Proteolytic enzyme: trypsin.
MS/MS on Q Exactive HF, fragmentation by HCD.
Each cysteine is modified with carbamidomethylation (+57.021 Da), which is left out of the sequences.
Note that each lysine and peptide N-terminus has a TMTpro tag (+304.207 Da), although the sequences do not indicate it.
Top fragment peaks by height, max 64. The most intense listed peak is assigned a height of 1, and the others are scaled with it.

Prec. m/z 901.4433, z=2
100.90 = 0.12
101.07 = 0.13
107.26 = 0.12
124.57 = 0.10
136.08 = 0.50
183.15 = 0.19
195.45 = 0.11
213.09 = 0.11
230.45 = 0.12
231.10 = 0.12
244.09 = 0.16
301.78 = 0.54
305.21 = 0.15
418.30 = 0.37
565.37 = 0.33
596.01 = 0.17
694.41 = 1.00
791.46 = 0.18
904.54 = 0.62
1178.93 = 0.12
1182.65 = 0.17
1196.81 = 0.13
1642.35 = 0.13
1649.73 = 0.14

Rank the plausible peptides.
  LFEPIYDQTEGAD (very high)

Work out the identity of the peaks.
694.41: b(3)
904.54: b(5)
136.08: immonium Y
418.30: b(1)
565.37: b(2)
791.46: b(4)
1182.65: b(7)
244.09: y(3)-18
305.21: cleaved tag
101.07: immonium Q
231.10: internal-TE
213.09: internal-TE-18